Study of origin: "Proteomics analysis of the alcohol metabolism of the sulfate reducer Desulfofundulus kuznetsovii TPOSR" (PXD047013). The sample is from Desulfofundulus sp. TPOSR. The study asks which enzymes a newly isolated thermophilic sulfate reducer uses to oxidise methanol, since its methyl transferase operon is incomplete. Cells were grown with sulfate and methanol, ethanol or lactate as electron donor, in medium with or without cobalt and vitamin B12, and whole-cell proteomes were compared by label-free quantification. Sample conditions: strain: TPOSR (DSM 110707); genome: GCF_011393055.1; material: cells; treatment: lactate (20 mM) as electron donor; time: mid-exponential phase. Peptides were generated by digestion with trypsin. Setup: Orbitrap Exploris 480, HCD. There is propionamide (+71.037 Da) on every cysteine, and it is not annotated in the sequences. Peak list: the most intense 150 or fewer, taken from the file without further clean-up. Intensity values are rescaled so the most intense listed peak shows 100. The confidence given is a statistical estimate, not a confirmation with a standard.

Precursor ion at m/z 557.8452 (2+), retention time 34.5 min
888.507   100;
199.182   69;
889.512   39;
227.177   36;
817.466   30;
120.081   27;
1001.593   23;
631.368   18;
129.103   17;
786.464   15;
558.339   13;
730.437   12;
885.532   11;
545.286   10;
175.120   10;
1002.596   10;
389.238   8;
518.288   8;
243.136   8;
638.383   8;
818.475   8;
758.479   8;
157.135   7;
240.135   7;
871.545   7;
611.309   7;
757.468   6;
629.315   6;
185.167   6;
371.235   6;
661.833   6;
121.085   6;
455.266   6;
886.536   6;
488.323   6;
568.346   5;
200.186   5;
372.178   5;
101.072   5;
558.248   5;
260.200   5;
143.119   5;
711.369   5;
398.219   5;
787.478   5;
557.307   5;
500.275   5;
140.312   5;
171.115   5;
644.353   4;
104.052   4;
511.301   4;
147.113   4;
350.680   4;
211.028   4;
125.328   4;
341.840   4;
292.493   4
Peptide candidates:
1. ILASVLEEIK, very strong
Modified residues: none; Elemental formula: C51H91N11O16; Theoretical neutral mass: 1113.6645 Da; Bond coverage: 9 of 9; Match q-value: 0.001; Precursor neutral mass: 1113.676 Da
Fragment ions: 147.113: y1; 260.200: y2; 389.238: y3; 518.288: y4; 631.368: y5; 730.437: y6; 817.466: y7; 888.507: y8; 1001.593: y9; 227.177: b2; 129.103: y1-H2O; 500.275: y4-H2O; 199.182: a2; 243.136: int. LE; 372.178: int. LEE; 200.186: a2 iso1; 818.475: y7 iso1; 889.512: y8 iso1; 1002.596: y9 iso1